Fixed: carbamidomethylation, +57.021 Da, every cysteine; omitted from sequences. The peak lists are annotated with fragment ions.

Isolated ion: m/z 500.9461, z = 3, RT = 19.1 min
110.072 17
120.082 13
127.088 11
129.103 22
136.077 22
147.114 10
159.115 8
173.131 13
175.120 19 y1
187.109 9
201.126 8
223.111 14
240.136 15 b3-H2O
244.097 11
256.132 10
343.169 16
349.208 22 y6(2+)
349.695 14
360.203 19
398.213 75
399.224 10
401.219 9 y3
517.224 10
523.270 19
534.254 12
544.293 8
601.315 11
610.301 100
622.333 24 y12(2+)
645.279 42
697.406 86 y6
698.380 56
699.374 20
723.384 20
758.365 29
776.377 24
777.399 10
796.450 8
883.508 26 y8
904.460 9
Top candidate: GSISSSVSVPAKPER
Assignment confidence: fairly confident, 85%
Chemical formula: C63H109N19O23 | Precursor mass error: +14.7 ppm | Share of listed intensity explained: 23% | Backbone bonds with an ion: 5 of 14 | Protein: Zinc finger CCCH domain-containing protein 14 (ZC3H14, Q6PJT7) | Neutral mass: 1499.816 Da

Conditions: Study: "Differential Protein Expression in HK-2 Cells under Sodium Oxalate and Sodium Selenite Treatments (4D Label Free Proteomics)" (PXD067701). Species of origin: Homo sapiens. The sample: strain: HK-2; material: cells. For digestion, trypsin was used. MS instrument: Q Exactive | fragmentation: HCD.